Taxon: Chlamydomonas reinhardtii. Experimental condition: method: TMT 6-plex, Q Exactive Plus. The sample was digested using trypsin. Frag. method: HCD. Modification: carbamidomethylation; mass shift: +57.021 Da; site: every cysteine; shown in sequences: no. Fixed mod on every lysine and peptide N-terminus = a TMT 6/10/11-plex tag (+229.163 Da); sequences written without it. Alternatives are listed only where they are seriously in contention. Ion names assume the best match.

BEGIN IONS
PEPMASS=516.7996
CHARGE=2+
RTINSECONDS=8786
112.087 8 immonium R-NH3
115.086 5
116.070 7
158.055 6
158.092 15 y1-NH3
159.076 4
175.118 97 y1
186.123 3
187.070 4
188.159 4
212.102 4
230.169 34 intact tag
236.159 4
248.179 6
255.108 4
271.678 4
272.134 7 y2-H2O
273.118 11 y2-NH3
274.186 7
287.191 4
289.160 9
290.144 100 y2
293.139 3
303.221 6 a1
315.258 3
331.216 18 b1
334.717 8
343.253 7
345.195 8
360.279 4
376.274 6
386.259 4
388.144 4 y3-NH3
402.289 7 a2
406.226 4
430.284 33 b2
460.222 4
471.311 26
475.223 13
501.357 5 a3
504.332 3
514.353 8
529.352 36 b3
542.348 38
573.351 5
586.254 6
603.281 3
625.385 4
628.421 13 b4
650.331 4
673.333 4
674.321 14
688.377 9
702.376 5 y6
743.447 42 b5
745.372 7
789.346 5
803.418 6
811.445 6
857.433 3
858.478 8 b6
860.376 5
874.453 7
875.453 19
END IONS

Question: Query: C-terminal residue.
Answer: Arginine (R).

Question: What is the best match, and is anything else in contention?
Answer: TVVVDDR
ID confidence: 99%
Likely also present: LQAM[Oxidation]ADAQGENR, charge 3, m/z 516.93; its peaks: y2 289.160, b2 471.311, y4 475.223, b3 542.348, y5 603.281, y6 674.321, y7 789.346